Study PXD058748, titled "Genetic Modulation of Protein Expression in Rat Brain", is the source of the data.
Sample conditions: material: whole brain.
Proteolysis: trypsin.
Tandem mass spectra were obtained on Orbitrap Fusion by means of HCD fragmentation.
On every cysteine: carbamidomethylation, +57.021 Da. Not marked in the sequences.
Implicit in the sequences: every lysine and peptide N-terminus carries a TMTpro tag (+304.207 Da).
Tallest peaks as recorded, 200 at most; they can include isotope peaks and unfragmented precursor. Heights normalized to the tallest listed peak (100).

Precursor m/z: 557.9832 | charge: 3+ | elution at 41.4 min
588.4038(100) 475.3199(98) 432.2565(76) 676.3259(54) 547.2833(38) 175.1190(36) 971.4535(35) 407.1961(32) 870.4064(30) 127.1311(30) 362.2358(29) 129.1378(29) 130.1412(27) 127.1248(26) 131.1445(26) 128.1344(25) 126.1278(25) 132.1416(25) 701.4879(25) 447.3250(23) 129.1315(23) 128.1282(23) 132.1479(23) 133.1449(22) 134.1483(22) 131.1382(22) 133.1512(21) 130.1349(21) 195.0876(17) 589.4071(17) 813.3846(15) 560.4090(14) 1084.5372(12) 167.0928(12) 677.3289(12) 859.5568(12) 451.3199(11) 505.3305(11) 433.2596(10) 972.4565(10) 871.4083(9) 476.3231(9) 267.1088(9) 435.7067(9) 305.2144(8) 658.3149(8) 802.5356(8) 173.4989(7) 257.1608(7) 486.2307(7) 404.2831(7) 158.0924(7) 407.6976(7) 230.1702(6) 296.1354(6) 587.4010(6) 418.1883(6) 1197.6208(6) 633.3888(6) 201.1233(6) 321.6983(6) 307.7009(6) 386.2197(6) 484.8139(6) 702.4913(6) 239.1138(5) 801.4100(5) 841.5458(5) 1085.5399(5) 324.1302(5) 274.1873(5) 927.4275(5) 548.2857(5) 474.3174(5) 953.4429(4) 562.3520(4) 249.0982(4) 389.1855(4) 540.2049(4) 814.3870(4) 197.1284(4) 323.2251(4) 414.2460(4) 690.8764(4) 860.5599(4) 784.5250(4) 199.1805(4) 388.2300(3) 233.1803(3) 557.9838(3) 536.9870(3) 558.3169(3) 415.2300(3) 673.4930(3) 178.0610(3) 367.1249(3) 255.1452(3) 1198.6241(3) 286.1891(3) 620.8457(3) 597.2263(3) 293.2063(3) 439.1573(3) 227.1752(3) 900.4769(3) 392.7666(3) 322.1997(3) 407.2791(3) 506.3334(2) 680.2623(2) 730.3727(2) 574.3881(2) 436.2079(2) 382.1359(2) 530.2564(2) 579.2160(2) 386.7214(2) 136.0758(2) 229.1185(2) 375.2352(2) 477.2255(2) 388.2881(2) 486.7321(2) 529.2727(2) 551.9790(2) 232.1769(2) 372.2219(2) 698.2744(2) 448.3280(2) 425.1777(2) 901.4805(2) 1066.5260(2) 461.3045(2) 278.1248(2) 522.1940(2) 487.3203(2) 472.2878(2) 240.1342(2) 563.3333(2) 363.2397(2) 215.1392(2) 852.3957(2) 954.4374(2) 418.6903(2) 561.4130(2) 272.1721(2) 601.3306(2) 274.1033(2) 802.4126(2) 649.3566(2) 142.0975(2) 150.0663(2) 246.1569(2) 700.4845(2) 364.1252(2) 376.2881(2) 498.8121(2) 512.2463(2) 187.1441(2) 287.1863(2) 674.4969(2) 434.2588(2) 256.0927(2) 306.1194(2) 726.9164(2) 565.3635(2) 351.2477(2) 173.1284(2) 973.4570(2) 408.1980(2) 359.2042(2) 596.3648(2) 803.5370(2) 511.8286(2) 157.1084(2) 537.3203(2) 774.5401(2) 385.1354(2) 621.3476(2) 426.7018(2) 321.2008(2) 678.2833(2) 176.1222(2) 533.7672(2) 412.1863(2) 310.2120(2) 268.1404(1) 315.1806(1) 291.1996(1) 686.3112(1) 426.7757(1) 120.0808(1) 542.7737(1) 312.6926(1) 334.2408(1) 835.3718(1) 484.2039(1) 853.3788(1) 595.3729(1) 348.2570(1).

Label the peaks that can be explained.
reporter ion 126.1278; reporter ion 127.1248; reporter ion 127.1311; reporter ion 128.1282; reporter ion 128.1344; reporter ion 129.1315; reporter ion 129.1378; reporter ion 130.1349; reporter ion 130.1412; reporter ion 131.1382; reporter ion 131.1445; reporter ion 132.1416; reporter ion 132.1479; reporter ion 133.1449; reporter ion 133.1512; reporter ion 134.1483; y1-H2O 157.1084; y1-NH3 158.0924; internal-GH-CO 167.0928; internal-TV-CO 173.1284; y1 175.1190; y1 isotope 176.1222; internal-LT-CO 187.1441; internal-GH 195.0876; internal-LT-H2O 197.1284; internal-LL-CO 199.1805; internal-TV 201.1233; internal-LT 215.1392; internal-LL 227.1752; internal-HE-CO 239.1138; internal-HE-H2O 249.0982; internal-DGT-H2O 256.0927; y2-NH3 257.1608; internal-HE 267.1088; internal-DGT 274.1033; y2 274.1873; internal-TGH-H2O 278.1248; internal-TGH 296.1354; whole tag 305.2144; internal-GHE-H2O 306.1194; internal-GHE 324.1302; a1 334.2408; b1 362.2358; b1 isotope 363.2397; internal-HED-H2O 364.1252; y3 375.2352; internal-HED 382.1359; y7^2+ 407.1961; y7^2+ isotope 407.6976; y7^2+ 2nd isotope 408.1980; y4-H2O 414.2460; y4-NH3 415.2300; internal-TGHE 425.1777; y8-H2O^2+ 426.7018; y4 432.2565; y4 isotope 433.2596; y4 2nd isotope 434.2588; y8^2+ 435.7067; y8^2+ isotope 436.2079; internal-GHED 439.1573; a2 447.3250; a2 isotope 448.3280; b2 475.3199; b2 isotope 476.3231; y9-H2O^2+ 477.2255; y9^2+ 486.2307; y9^2+ isotope 486.7321; b7^2+ 498.8121; y5-H2O 529.2727; y5-NH3 530.2564; y10-H2O^2+ 533.7672; y10^2+ 542.7737; y5 547.2833; y5 isotope 548.2857; prec-H2O^3+ 551.9790; prec^3+ 557.9838; prec^3+ isotope 558.3169; a3 560.4090; a3 isotope 561.4130; b8^2+ 563.3333; b3 588.4038; b3 isotope 589.4071; b9^2+ 620.8457; b9^2+ isotope 621.3476; b10^2+ 649.3566; y6-H2O 658.3149; a4 673.4930; a4 isotope 674.4969; y6 676.3259; y6 isotope 677.3289; b11-H2O^2+ 690.8764; b4 701.4879; b4 isotope 702.4913; a5 774.5401; b5-H2O 784.5250; b5 802.5356; b5 isotope 803.5370; y7 813.3846; y7 isotope 814.3870; b6-H2O 841.5458; y8-H2O 852.3957; y8-NH3 853.3788; b6 859.5568; b6 isotope 860.5599; y8 870.4064; y8 isotope 871.4083; y9-H2O 953.4429; y9 971.4535; y9 isotope 972.4565; y9 2nd isotope 973.4570; y10-H2O 1066.5260; y10 1084.5372; y10 isotope 1085.5399; y11 1197.6208; y11 isotope 1198.6241

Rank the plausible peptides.
GLLLTGHEDGTVR, near certain
Probable second peptide in the scan: VTHEVAEELSPR/3 at m/z 557.64, with y2 272.1721; y3 359.2042; y4 472.2878; b2 505.3305; y5 601.3306; y6 730.3727; y7 801.4100; y8 900.4769